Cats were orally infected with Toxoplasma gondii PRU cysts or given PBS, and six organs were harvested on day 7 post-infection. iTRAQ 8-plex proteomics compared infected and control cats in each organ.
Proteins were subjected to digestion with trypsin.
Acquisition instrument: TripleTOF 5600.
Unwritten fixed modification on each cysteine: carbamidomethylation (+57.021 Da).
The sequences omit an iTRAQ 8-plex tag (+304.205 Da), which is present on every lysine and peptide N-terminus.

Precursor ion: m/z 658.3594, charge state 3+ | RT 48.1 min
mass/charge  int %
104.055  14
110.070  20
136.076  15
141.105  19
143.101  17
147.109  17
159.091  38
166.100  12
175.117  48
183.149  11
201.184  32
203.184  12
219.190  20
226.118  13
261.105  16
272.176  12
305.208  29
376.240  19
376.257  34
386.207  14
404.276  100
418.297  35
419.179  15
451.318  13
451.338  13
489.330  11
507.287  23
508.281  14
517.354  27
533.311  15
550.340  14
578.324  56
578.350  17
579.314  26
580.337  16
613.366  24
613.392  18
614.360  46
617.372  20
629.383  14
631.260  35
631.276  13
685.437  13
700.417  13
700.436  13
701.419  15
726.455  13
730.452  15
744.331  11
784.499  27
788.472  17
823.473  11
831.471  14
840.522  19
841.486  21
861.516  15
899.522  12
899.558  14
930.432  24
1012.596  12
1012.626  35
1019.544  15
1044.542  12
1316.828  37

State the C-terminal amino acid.
That is arginine (R).

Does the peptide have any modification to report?
No modification to report.

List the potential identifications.
1) VPQAMVLWLPDEDR [very likely, 90%]

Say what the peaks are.
404.276	b_1
175.117	y_1
159.091	imm(W)
930.432	y_7
831.471	b_5
629.383	b_3
104.055	imm(M)
700.436	b_4
631.276	y_5
Probably mixed in: AMAPLSSGINLPLLDR (3+), giving b_2 507.287, b_3 578.324, y_5 613.366, y_6 726.455, b_8 1019.544